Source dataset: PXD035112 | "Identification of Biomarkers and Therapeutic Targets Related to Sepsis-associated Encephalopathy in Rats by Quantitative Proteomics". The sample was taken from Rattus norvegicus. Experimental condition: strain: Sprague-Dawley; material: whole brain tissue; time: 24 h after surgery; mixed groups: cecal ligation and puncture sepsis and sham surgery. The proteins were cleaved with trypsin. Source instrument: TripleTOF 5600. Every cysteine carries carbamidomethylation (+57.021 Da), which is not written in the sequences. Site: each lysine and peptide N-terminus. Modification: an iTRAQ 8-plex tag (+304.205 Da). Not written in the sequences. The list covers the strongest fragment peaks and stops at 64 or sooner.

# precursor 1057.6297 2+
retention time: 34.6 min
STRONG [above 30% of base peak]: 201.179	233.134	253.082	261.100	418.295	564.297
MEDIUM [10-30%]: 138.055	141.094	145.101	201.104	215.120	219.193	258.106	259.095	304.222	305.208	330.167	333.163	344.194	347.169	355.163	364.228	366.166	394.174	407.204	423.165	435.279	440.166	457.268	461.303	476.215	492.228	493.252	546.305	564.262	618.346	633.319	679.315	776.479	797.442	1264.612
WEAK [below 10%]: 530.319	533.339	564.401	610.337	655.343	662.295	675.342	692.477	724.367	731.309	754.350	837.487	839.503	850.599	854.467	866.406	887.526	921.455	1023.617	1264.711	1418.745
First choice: IKPVFIEDANFGR
Assignment confidence: highly likely, 90%
Other candidates: none close
Formula: C84[13C]14H156N24[15N]2O25; Error: +14.3 ppm; Cleavages seen: 6 of 12; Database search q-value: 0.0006; Species: Rattus norvegicus; Precursor neutral mass: 2113.245 Da
Explained peaks: b1 418.295; y4 493.252; y5 564.297; y6-NH3 662.295; y6 679.315; b2 850.599; y8 921.455; y11 1264.612